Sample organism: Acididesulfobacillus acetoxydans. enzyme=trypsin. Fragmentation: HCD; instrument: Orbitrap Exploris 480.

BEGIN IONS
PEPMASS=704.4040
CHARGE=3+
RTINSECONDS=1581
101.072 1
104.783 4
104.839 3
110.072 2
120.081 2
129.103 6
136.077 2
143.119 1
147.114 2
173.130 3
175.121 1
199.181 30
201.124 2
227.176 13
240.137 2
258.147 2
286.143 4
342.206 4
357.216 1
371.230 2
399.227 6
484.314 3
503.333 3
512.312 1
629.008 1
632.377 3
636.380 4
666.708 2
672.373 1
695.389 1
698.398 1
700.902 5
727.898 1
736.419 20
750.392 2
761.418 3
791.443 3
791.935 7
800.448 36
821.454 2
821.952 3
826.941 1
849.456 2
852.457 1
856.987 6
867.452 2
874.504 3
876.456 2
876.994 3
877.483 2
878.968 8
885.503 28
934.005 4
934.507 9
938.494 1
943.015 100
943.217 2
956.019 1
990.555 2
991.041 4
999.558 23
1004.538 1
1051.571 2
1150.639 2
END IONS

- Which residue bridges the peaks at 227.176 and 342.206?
  The gap equals 115.030 and corresponds to aspartate (D), which has a residue mass of 115.027.

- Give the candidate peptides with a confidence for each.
  ILDGIQAERLQLEELRSK
How sure: 0.99

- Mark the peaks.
  - 101.07: immonium Q
- 129.10: y1-H2O
- 147.11: y1
- 199.18: a2
- 227.18: b2
- 286.14: internal LDG
- 342.21: b3
- 371.23: a4
- 399.23: b4
- 484.31: a5
- 503.33: y4
- 512.31: b5
- 632.38: y5
- 636.38: y10²⁺
- 666.71: y17³⁺
- 698.40: precursor-H2O³⁺
- 700.90: y11²⁺
- 727.90: y12-NH3²⁺
- 736.42: y12²⁺
- 761.42: y6
- 791.44: y13-H2O²⁺
- 791.94: y13-NH3²⁺
- 800.45: y13²⁺
- 856.99: y14²⁺
- 874.50: y7
- 876.99: y15-NH3²⁺
- 885.50: y15²⁺
- 934.01: y16-H2O²⁺
- 934.51: y16-NH3²⁺
- 943.02: y16²⁺
- 990.56: y17-H2O²⁺
- 991.04: y17-NH3²⁺
- 999.56: y17²⁺
Likely also present: EKVLAYLDTVEK/2 at m/z 704.40, with b2 258.15, b3 357.22, y7 867.45, y8 938.49, y9 1051.57, y10 1150.64